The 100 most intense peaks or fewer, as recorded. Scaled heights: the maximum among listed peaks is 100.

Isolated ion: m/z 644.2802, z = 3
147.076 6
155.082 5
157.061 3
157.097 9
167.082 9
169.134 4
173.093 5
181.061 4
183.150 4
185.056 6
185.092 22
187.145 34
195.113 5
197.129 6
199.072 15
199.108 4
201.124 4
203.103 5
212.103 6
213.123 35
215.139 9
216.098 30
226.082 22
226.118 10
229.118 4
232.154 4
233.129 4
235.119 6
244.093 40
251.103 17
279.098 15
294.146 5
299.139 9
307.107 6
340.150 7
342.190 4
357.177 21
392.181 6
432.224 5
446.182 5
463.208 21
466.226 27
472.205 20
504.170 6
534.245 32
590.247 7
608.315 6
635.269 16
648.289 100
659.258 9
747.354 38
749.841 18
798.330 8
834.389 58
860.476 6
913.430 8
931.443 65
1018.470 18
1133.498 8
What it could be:
- NELDYYDSPSVNARC(+57.02)Q	0.99
Mods: carbamidomethylation on C15 | Molecular formula: C80H119N23O31S | Monoisotopic mass: 1929.8163 Da | Share of listed intensity explained: 73% | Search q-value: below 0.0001 | From protein: Alpha-actinin-1 (Actn1, Q7TPR4) | Residues: 462-477 | Organism: Mus musculus | Stretches of unproven order: N1-E2
Identified fragments:
m/z 147.076: y1
m/z 157.097: int. SP-CO
m/z 167.082: int. SP-H2O
m/z 185.092: int. SP
m/z 201.124: int. LD-CO
m/z 216.098: a2
m/z 226.082: b2-H2O
m/z 229.118: int. LD
m/z 244.093: b2
m/z 251.103: int. DY-CO
m/z 279.098: int. DY
m/z 307.107: y2
m/z 340.150: b3-NH3
m/z 342.190: int. NAR
m/z 357.177: b3
m/z 392.181: int. LDY
m/z 446.182: y3-NH3
m/z 463.208: y3
m/z 466.226: y8^2+
m/z 472.205: b4
m/z 534.245: y4
m/z 635.269: b5
m/z 648.289: y5
m/z 747.354: y6
m/z 798.330: b6
m/z 834.389: y7
m/z 913.430: y8-H2O
m/z 931.443: y8
m/z 1018.470: y9
m/z 1133.498: y10

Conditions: No protease was added before measurement. Measured on Q Exactive.